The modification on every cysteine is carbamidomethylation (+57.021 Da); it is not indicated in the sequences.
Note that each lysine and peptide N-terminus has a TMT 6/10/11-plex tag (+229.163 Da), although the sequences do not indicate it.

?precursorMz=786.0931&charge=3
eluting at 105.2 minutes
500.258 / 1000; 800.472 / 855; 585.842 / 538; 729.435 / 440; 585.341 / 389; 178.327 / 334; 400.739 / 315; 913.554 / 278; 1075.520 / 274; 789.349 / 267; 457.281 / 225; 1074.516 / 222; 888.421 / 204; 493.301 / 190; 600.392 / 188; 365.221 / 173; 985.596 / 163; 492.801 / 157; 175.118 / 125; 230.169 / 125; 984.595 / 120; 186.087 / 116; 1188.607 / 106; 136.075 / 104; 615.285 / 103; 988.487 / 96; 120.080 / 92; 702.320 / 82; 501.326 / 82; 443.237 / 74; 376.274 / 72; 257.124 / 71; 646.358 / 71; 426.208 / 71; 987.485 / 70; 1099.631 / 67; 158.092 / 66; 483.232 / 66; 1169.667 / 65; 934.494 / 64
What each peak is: {"175.12": "y1", "443.24": "y4", "500.26": "y5", "615.29": "y6", "702.32": "y7", "789.35": "y8", "888.42": "y9", "987.49": "y10", "1074.52": "y11", "501.33": "b3", "600.39": "b4", "729.44": "b5", "800.47": "b6", "913.55": "b7", "984.60": "b8", "1169.67": "b10", "158.09": "y1-NH3", "426.21": "y4-NH3", "483.23": "y5-NH3", "186.09": "AN internal", "257.12": "ANA internal", "230.17": "intact tag", "1075.52": "y11 isotope"}
Leading candidate: LSAVEAIANAISVVSSN(deam)GPGNR
Estimated probability: 99%
Mods: deamidation on N17
Backbone bonds with an ion: 16 of 21
Protein's organism: Homo sapiens
Precursor neutral mass: 2355.257 Da
Stretches of unproven order: L1-A3, N9-A10, P19-N21

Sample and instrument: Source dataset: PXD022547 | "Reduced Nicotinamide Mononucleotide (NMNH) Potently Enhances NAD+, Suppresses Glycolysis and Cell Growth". The sample was prepared from Homo sapiens. The sample: material: cultured cells. Proteins were proteolysed with trypsin. Measured on Orbitrap Fusion Lumos (HCD).